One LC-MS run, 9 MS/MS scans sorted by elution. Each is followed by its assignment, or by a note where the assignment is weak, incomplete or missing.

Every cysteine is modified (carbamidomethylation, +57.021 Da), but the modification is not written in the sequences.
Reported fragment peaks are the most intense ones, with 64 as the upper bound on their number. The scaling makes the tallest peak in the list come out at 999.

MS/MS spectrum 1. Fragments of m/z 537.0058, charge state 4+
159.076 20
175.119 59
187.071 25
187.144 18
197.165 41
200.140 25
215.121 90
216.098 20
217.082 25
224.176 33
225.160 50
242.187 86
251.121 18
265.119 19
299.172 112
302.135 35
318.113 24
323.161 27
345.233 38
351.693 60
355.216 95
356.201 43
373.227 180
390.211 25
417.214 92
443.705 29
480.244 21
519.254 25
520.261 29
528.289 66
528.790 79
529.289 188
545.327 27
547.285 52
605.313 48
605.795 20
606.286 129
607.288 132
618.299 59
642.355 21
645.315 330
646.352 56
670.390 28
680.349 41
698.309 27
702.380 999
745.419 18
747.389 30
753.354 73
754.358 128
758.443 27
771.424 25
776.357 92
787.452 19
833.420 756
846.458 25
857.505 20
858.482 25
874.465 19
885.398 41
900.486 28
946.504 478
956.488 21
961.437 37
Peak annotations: -
Suggested sequence: none found
Precursor neutral mass: 2143.994 Da

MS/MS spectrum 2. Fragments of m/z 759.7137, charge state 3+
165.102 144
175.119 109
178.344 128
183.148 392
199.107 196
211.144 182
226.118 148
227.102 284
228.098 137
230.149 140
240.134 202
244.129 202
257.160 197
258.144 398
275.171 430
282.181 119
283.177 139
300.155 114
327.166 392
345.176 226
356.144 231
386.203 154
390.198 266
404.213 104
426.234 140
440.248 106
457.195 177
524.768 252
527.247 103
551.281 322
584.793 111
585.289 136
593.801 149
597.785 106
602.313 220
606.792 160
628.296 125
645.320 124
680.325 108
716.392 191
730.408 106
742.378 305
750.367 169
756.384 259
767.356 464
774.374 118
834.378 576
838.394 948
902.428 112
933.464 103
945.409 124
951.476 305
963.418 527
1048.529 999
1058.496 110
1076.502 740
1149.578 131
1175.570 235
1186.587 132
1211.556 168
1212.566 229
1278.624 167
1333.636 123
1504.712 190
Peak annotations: 275.17 y2 | 404.21 y3 | 551.28 y4 | 680.33 y5 | 767.36 y6 | 838.39 y7 | 951.48 y8 | 1048.53 y9 | 524.77 y9²⁺ | 1149.58 y10 | 1278.62 y11 | 1504.71 y13 | 645.32 b5 | 257.16 y2-H2O | 258.14 y2-NH3 | 386.20 y3-H2O | 933.46 y8-H2O | 283.18 b2-NH3 | 527.25 b4-NH3 | 628.30 b5-NH3 | 756.38 b6-NH3 | 1212.57 b10-NH3 | 606.79 b10-NH3²⁺ | 183.15 int. PI-CO | 199.11 int. TP | 211.14 int. PI | 227.10 int. PE | 230.15 int. TK | 244.13 int. KD | 282.18 int. PIA | 356.14 int. PEE | 457.20 int. PEET
Suggested sequence: [+43.0058]-KKDETKPEETPIASEFEQK (0.90)
Calculated mass: 2276.1172 Da; Mass error: +0.9 ppm; Precursor neutral mass: 2276.119 Da

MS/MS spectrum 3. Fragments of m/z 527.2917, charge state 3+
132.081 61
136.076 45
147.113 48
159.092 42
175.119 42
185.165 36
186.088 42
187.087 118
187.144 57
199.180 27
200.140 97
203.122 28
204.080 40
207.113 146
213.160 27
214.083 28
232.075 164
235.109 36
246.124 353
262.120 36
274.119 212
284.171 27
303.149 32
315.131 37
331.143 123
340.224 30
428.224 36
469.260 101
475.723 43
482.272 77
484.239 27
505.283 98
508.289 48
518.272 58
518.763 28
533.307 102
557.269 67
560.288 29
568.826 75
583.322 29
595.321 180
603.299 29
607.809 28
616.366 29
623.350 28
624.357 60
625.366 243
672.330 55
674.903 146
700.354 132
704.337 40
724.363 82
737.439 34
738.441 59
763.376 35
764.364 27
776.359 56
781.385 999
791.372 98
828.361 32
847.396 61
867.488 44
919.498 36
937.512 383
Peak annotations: 147.11 y1 | 482.27 y4 | 583.32 y5 | 937.51 y9 | 469.26 y9²⁺ | 533.31 y10²⁺ | 568.83 y11²⁺ | 625.37 y12²⁺ | 674.90 y13²⁺ | 232.08 b2 | 331.14 b3 | 919.50 y9-H2O | 616.37 y12-H2O²⁺ | 204.08 a2 | 303.15 a3
Suggested sequence: [+43.0058]-GMVLAKPGSITPHTK (0.85)
Calculated mass: 1578.8552 Da; Mass error: -1.2 ppm; Precursor neutral mass: 1578.853 Da

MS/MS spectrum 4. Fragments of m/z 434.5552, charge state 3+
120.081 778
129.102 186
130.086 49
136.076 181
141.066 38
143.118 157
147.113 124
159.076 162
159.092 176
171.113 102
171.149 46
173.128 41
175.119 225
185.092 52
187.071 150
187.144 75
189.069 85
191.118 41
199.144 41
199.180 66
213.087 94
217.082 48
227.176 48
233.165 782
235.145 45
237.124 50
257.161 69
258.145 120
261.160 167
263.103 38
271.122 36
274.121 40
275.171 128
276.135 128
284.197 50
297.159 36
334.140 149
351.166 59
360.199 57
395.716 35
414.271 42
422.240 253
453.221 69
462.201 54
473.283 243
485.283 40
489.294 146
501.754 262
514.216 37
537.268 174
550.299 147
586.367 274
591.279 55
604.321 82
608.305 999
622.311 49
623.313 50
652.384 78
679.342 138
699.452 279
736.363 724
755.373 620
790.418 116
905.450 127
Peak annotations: 147.11 y1 | 489.29 y3 | 604.32 y4 | 790.42 y6 | 395.72 y6²⁺ | 905.45 y7 | 501.75 y8²⁺ | 187.07 b2 | 129.10 y1-H2O | 130.09 y1-NH3 | 159.08 a2 | 159.09 imm W
Suggested sequence: DALPDSVDWRK (0.90)
Calculated mass: 1300.6412 Da; Mass error: +2.0 ppm; Precursor neutral mass: 1300.644 Da; Termini: one end was not made by the enzyme

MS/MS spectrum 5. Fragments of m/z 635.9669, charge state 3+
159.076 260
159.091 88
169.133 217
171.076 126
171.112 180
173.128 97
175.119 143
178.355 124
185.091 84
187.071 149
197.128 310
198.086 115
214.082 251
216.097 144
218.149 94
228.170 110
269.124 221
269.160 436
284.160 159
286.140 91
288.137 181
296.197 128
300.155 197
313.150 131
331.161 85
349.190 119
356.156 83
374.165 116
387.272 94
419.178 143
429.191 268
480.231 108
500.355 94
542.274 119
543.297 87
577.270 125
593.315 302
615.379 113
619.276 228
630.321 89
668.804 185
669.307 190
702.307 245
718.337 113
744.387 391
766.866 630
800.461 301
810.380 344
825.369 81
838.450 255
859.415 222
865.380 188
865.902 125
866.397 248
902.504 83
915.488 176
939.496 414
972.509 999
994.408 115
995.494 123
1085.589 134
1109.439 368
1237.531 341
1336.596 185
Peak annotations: 269.16 y2 | 429.19 y3 | 542.27 y4 | 702.31 y5 | 994.41 y7 | 1109.44 y8 | 1237.53 y9 | 619.28 y9²⁺ | 1336.60 y10 | 668.80 y10²⁺ | 718.34 y11²⁺ | 766.87 y12²⁺ | 810.38 y13²⁺ | 159.08 b2 | 374.17 b4 | 865.90 y14-NH3²⁺ | 269.12 b3-H2O | 356.16 b4-H2O | 284.16 int. SPV | 296.20 int. PVV | 313.15 int. QSP | 669.31 y10²⁺ M+1 | 866.40 y14-NH3²⁺ M+1
Suggested sequence: GTQSPVVKDEYCLCHL (0.99)
Calculated mass: 1904.8761 Da; Mass error: +1.5 ppm; Precursor neutral mass: 1904.879 Da; Termini: one end was not made by the enzyme

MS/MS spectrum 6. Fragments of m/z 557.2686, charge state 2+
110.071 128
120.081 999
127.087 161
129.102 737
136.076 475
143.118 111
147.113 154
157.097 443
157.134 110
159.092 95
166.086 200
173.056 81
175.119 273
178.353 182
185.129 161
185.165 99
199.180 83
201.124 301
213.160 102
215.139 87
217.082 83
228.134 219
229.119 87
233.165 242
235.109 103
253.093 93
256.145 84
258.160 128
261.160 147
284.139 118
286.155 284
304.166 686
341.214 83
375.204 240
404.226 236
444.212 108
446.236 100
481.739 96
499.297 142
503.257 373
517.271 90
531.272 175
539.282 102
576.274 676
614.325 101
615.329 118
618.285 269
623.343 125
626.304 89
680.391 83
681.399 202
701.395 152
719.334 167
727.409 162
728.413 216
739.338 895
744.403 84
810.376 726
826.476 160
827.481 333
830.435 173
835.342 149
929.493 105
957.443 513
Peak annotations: 175.12 y1 | 404.23 y3 | 576.27 y5 | 739.34 y6 | 810.38 y7 | 957.44 y8 | 157.10 b1 | 304.17 b2 | 375.20 b3 | 286.16 b2-H2O | 129.10 a1 | 173.06 int. GD | 217.08 int. DT | 235.11 int. AY | 120.08 imm F | 136.08 imm Y
Suggested sequence: [+43.0058]-IFAYGDTQR (0.90)
Calculated mass: 1112.5251 Da; Mass error: -2.2 ppm; Precursor neutral mass: 1112.523 Da

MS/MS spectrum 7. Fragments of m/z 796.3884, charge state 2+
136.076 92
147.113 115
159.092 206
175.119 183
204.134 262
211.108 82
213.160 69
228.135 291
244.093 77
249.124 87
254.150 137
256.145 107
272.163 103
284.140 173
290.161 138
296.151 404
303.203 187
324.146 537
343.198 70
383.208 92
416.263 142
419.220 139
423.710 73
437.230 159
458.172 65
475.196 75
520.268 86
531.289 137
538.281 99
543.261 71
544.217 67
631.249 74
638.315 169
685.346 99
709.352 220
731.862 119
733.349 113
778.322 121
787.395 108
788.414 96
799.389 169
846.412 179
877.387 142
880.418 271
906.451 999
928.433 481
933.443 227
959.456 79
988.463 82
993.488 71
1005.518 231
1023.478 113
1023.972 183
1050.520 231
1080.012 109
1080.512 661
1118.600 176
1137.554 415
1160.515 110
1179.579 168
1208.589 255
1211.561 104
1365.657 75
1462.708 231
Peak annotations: 147.11 y1 | 204.13 y2 | 303.20 y3 | 638.32 y6 | 709.35 y7 | 846.41 y8 | 423.71 y8²⁺ | 933.44 y9 | 1080.51 y10 | 1179.58 y11 | 1365.66 y12 | 1462.71 y13 | 731.86 y13²⁺ | 383.21 int. PWV | 136.08 imm Y | 159.09 imm W
Suggested sequence: EPWVFSHAGYDVGK (0.90)
Calculated mass: 1590.7467 Da; Mass error: +9.8 ppm; Precursor neutral mass: 1590.762 Da; Termini: one end was not made by the enzyme

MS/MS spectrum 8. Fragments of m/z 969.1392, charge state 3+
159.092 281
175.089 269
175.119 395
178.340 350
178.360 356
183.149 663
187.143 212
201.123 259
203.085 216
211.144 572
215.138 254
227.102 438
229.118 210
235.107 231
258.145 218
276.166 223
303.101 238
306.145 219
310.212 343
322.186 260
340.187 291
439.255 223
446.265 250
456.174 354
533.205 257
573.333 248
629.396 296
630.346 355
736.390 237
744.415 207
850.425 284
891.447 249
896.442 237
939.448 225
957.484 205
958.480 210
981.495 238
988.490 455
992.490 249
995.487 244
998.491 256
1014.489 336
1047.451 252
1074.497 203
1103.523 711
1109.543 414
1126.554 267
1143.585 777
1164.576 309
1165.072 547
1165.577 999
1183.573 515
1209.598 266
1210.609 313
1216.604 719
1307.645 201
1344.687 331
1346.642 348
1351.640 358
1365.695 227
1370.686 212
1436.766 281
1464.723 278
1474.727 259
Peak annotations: 175.12 y1 | 629.40 y5 | 744.42 y6 | 988.49 y8 | 1103.52 y9 | 1216.60 y10 | 1344.69 y11 | 1165.58 y20²⁺ | 1351.64 y23²⁺ | 203.09 b2 | 1014.49 b18-H2O²⁺ | 175.09 a2
Suggested sequence: AMEDKIDDEIASLEKLDEDDLEVLR at M+1 (0.90)
Calculated mass: 2903.3958 Da; Precursor neutral mass: 2904.396 Da (M+1 peak)

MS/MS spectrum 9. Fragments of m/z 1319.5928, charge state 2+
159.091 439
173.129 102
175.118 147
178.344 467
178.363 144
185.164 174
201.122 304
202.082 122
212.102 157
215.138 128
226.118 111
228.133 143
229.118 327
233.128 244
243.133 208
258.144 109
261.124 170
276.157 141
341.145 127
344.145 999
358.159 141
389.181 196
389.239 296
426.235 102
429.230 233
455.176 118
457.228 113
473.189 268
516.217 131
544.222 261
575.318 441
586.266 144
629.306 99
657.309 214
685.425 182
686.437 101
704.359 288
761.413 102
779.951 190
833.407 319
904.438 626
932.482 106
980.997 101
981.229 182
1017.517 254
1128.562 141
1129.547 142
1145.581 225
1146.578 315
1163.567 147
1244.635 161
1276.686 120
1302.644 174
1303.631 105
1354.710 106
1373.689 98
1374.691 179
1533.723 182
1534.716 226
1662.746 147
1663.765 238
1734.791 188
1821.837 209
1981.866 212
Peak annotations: 276.16 y2 | 389.24 y3 | 575.32 y4 | 704.36 y5 | 833.41 y6 | 904.44 y7 | 1017.52 y8 | 1145.58 y9 | 1373.69 y11 | 1533.72 y12 | 229.12 b2 | 344.15 b3 | 457.23 b4 | 586.27 b5 | 657.31 b6 | 258.14 y2-H2O | 1128.56 y9-NH3 | 201.12 a2 | 429.23 a4 | 215.14 int. IE-CO | 228.13 int. VQ | 243.13 int. IE | 358.16 int. DIE | 473.19 int. DDIE | 159.09 imm W | 1146.58 y9 M+1 | 1374.69 y11 M+1 | 1534.72 y12 M+1
Suggested sequence: LDDIEACSAECEVQIAEEWLEK at M+1 (0.99)
Calculated mass: 2636.1622 Da; Precursor neutral mass: 2637.171 Da (M+1 peak)

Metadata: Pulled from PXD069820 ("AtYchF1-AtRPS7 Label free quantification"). The biological source of the sample is Arabidopsis thaliana. Sample conditions: material: whole seedlings; time: 11 days old. Proteins were subjected to digestion with trypsin. Instrument: Orbitrap Fusion Lumos; fragmentation: HCD.